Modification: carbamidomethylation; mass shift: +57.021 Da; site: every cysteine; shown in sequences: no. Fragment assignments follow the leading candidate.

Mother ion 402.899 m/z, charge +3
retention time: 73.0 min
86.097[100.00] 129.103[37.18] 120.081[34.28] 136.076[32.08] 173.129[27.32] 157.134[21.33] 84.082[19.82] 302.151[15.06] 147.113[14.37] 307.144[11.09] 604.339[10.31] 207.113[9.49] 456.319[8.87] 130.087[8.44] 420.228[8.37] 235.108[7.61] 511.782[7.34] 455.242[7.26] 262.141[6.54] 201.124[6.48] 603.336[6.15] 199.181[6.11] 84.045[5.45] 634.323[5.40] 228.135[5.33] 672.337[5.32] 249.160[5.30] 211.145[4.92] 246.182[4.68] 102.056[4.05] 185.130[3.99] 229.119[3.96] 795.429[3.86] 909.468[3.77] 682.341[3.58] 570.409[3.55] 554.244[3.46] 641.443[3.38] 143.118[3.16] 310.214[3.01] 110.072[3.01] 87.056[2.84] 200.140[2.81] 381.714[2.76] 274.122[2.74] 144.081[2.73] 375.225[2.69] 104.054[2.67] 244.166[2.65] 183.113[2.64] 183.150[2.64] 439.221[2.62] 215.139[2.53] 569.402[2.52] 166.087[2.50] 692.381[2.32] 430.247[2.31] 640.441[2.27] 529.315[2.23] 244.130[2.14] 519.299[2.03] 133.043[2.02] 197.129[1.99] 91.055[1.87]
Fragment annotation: immonium E-H2O = 84.045 | immonium K-NH3 = 84.082 | immonium L/I = 86.097 | immonium N = 87.056 | immonium E = 102.056 | y1-H2O = 129.103 | y1-NH3 = 130.087 | immonium Y = 136.076 | y1 = 147.113 | a2 = 157.134 | b2 = 185.130 | y3 = 439.221 | y7++ = 455.242 | y8++ = 511.782 | y4 = 554.244 | y5 = 682.341 | y6 = 795.429 | y7 = 909.468
Best hit: ALLNLKDYEK (99%)
PTMs: none | Bond coverage: 7 of 9 | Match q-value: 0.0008 | Observed mass: 1205.675 Da

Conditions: Species of origin: Nematostella vectensis. The study asks how abiotic stress affects venom (toxin) production in the sea anemone Nematostella vectensis from populations along a latitudinal cline. For proteomics, female polyps from a Massachusetts and a North Carolina population were exposed to a combined stress (heat, salinity, UV) or kept at control conditions, and their proteomes were compared by label-free quantification, with control and stress samples run in pairs and technical triplicates. Conditions of this sample: material: whole polyps (3 females pooled); strain: North Carolina population; treatment: control (20 °C, normal conditions). The proteins were cleaved with trypsin. Setup: Q Exactive, HCD.